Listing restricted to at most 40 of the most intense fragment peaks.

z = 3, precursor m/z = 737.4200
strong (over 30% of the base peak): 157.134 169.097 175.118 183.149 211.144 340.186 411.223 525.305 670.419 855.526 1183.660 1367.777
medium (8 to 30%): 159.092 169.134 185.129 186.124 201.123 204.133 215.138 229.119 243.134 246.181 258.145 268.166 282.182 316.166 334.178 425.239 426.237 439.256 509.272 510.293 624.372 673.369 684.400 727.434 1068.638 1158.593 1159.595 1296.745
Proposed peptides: {"APIEVFSVAINNVK(+58.01)PVVEVK": "very weak, 35%"}
Measured neutral mass: 2209.238 Da
Ion assignments:
169.097  b2
246.181  y2
258.145  int. SVA
282.182  b3
316.166  int. VFS-H2O
334.178  int. VFS
340.186  int. PIE
411.223  b4
425.239  int. PVVE
439.256  int. PIEV
510.293  b5
670.419  y6
684.400  y12 2+
1183.660  y10
1296.745  y11
1367.777  y12

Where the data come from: Origin (species): Cupriavidus metallidurans CH34. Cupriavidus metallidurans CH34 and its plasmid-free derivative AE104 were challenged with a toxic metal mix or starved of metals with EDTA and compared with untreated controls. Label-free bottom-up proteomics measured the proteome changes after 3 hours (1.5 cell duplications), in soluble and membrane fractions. Recorded for this sample: medium: Tris-buffered mineral salt medium with sodium gluconate. Protein cleavage by trypsin. Instrument and fragmentation method: Orbitrap Exploris 480, HCD.